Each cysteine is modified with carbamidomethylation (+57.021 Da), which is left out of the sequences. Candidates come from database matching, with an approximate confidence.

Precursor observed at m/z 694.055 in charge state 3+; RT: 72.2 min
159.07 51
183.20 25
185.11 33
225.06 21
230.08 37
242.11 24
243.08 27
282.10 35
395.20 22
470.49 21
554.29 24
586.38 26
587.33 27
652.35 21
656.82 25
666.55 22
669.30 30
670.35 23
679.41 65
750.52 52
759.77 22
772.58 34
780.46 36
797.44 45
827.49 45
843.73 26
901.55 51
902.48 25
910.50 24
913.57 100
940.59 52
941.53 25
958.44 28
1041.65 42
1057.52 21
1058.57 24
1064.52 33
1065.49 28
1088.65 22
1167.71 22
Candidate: K[Label:13C(6)15N(2)]VADLYELVQYAGNIIPR[Label:13C(6)15N(4)]
Reliability: firm
Molecular formula: C83[13C]12H152N18[15N]6O27
Calculated monoisotopic mass: 2079.1483 Da
Backbone bonds with an ion: 9 of 17
From protein: Vacuolar protein sorting-associated protein 35 (VPS35, Q96QK1)
Location: 90-107
Organism: Homo sapiens
Neutral mass: 2079.143 Da
Order taken from the database: K1-E7, G13-I15
Explained peaks: y1+ 185.11 | y2+ 282.10 | y3+ 395.20 | b11-H2O++ 656.82 | y6+ 679.41 | y7+ 750.52 | b7+ 827.49 | b15++ 843.73 | y8+ 913.57 | b8+ 940.59 | b8+ 13C 941.53 | y9+ 1041.65 | b10+ 1167.71

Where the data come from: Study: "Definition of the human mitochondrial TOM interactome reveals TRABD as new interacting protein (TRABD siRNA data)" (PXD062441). Organism: Homo sapiens. Conditions of this sample: strain: HEK293 Flp-In T-REx; material: whole cell lysate; medium: SILAC DMEM high glucose with 10% dialyzed FBS; time: 72 h after siRNA transfection; silac mix: TRABD siRNA versus non-targeting siRNA. The sample was digested using trypsin. Tandem mass spectra were obtained on Orbitrap Ascend by means of HCD fragmentation. MS2 resolution: low (0.5 m/z tolerance).